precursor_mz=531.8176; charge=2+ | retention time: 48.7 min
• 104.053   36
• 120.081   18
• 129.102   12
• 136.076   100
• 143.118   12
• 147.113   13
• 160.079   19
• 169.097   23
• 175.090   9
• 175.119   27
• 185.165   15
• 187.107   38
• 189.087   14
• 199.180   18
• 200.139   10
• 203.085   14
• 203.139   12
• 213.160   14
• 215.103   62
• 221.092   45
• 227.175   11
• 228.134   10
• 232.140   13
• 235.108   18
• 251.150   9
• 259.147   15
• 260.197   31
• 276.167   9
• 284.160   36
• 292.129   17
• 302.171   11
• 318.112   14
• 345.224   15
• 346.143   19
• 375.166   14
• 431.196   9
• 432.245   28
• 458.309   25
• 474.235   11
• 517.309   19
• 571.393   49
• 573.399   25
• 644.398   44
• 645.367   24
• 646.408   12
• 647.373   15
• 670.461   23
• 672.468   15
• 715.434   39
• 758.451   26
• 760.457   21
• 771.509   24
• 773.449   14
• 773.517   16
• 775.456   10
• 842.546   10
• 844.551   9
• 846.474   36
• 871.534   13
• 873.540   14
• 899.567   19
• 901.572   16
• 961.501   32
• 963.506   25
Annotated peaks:
| m/z | ion |
|---|---|
| 175.12 | y1 |
| 232.14 | y2 |
| 345.22 | y3 |
| 458.31 | y4 |
| 571.39 | y5 |
| 670.46 | y6 |
| 771.51 | y7 |
| 842.55 | y8 |
| 899.57 | y9 |
| 221.09 | b2 |
| 292.13 | b3 |
| 375.17 | b4-H2O |
| 474.24 | b5-H2O |
| 136.08 | imm(Y) |
Assignment: YGATVILLGR (confidence 99%)
Mods: none
Calculated mass: 1061.6233 Da
Error: -2.5 ppm
Matched intensity: 28%
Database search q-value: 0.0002
Protein match: Uncharacterized oxidoreductase YciK (yciK, P31808)
Position in protein: 35-44
Observed mass: 1061.621 Da
Residues the ladder does not order: none
Probably mixed in: VDMALVGDIK, 2+, precursor 530.79. Ions: y1 147.11, b2 215.10, y2 260.20, b3 346.14, y4 432.25, y6 644.40, y7 715.43, y8 846.47, y9 961.50

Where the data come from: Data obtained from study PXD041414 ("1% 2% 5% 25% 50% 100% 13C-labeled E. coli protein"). Sample origin: Escherichia coli. Sample conditions: material: cells; medium: M9 minimal medium with glucose; extract: TCA-acetone protein extract, FASP tryptic digest; treatment: 13C-glucose labelling; dose: 5% 13C atom abundance. Enzyme: trypsin. MS instrument: Orbitrap Fusion | fragmentation: HCD.